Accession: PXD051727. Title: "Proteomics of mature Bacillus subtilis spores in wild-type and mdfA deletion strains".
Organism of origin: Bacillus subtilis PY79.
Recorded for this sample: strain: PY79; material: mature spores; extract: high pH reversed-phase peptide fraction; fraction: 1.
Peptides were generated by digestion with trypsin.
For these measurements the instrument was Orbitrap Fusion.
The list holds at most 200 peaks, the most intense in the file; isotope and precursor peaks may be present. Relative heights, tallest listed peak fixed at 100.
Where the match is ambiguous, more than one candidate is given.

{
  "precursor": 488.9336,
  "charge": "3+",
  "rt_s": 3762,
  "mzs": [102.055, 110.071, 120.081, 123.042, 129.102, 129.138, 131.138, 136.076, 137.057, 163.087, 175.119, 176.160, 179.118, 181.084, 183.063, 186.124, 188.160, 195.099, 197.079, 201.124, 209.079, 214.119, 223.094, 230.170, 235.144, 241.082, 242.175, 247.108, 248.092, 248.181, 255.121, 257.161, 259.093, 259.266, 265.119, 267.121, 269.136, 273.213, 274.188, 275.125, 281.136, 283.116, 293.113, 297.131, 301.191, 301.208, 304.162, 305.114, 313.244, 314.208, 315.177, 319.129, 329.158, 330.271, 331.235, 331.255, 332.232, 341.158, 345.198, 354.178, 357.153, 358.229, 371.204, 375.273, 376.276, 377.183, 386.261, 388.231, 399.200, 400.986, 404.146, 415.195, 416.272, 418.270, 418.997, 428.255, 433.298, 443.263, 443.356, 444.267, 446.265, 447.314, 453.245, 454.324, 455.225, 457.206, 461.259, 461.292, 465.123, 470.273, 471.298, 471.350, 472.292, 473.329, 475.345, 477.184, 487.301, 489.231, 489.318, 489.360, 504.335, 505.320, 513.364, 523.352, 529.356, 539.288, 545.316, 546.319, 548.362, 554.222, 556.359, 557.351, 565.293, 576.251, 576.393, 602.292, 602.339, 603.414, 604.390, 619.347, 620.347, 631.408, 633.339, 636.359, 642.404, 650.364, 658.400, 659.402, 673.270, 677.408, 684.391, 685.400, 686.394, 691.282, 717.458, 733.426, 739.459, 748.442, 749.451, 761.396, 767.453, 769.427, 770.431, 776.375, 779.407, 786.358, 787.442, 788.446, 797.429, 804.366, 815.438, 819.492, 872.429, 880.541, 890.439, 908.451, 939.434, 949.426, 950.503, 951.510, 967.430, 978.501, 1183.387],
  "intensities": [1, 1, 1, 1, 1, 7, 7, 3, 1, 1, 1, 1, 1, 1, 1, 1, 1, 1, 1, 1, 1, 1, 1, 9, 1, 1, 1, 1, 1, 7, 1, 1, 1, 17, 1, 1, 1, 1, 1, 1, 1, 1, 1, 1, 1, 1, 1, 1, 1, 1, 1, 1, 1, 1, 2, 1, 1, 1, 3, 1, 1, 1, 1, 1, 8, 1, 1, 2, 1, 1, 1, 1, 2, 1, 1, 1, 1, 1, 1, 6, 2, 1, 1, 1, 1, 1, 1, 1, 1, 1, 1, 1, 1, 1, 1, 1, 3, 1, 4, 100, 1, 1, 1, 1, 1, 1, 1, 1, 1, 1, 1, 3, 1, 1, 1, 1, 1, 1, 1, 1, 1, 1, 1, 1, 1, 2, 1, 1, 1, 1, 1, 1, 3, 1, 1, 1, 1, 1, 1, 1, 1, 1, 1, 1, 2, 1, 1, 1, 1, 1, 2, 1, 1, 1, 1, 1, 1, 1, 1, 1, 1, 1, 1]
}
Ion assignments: 175.12 [y1], 274.19 [y2], 388.23 [y3], 487.30 [y4], 650.36 [y5], 779.41 [y6], 908.45 [y7], 345.20 [b1], 444.27 [b2], 557.35 [b3], 686.39 [b4], 815.44 [b5], 978.50 [b6], 257.16 [y2-17], 371.20 [y3-17], 470.27 [y4-17], 633.34 [y5-17], 761.40 [y6-18], 890.44 [y7-18], 797.43 [b5-18], 416.27 [a2], 529.36 [a3], 658.40 [a4], 787.44 [a5], 950.50 [a6], 377.18 [int. YVN], 102.06 [imm. E], 136.08 [imm. Y], 230.17 [cleaved tag], 129.14 [reporter ion], 131.14 [reporter ion], 659.40 [a4 isotope], 788.45 [a5 isotope], 951.51 [a6 isotope]
Call: (+229.16)-DVIEEYVNVR
Confidence in the match: 99%
Not ruled out: none close
Mass error: -2.3 ppm
Explained intensity: 26%
Backbone bonds with an ion: 9 of 9
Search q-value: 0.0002
Protein match: tRNA modification GTPase MnmE (mnmE, P25811)
Position in protein: 258-267
Organism: Bacillus subtilis
Precursor neutral mass: 1463.779 Da